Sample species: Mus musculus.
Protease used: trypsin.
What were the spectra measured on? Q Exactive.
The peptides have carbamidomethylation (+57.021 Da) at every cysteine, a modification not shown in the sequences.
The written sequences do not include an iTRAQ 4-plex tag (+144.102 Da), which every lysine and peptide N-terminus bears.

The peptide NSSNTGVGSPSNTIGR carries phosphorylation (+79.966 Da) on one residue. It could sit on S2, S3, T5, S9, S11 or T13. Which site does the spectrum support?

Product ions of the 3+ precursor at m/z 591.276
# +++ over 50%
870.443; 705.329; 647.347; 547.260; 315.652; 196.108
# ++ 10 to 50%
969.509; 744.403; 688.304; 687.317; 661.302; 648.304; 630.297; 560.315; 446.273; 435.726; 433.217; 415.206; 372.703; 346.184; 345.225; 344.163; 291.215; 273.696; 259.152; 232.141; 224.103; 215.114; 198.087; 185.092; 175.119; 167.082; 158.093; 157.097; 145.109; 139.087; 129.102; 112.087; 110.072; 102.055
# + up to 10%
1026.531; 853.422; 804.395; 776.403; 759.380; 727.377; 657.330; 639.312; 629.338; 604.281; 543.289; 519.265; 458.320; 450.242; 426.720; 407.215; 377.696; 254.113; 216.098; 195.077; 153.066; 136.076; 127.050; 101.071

The modification resides on S9; written in full, NSSNTGVGS[Phospho]PSNTIGR. The modification must be on S9, not on S11, to fit y7++ at 372.703, y6+ at 647.347 and y7+ at 744.403. S9 fits b5+ at 648.304, b6+ at 705.329 and b7+ at 804.395; the alternative, T5, fails to. y5+ at 560.315, y6+ at 647.347 and y7+ at 744.403 can be explained by S9 but not by T13.

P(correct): 99%
Assignments: 112.09 -> imm(R-NH3) | 129.10 -> int. GV-CO | 145.11 -> intact tag | 157.10 -> int. GV | 158.09 -> y1-NH3+ | 167.08 -> int. PS-H2O | 175.12 -> y1+ | 185.09 -> int. PS | 198.09 -> int. NT-H2O | 215.11 -> y2-NH3+ | 216.10 -> int. NT | 232.14 -> y2+ | 259.15 -> b1+ | 345.23 -> y3+ | 346.18 -> b2+ | 372.70 -> y7++ | 407.22 -> y8-H3PO4++ | 415.21 -> b3-H2O+ | 433.22 -> b3+ | 435.73 -> y9-H3PO4++ | 446.27 -> y4+ | 519.27 -> a4+ | 543.29 -> y5-NH3+ | 547.26 -> b4+ | 560.32 -> y5+ | 604.28 -> y12-H2O++ | 629.34 -> y6-H2O+ | 630.30 -> b5-H2O+ | 647.35 -> y6+ | 648.30 -> b5+ | 661.30 -> y13-H2O++ | 687.32 -> b6-H2O+ | 688.30 -> b6-NH3+ | 705.33 -> b6+ | 727.38 -> y7-NH3+ | 744.40 -> y7+ | 776.40 -> a7+ | 804.40 -> b7+ | 870.44 -> y9-H3PO4+ | 969.51 -> y10-H3PO4+ | 1026.53 -> y11-H3PO4+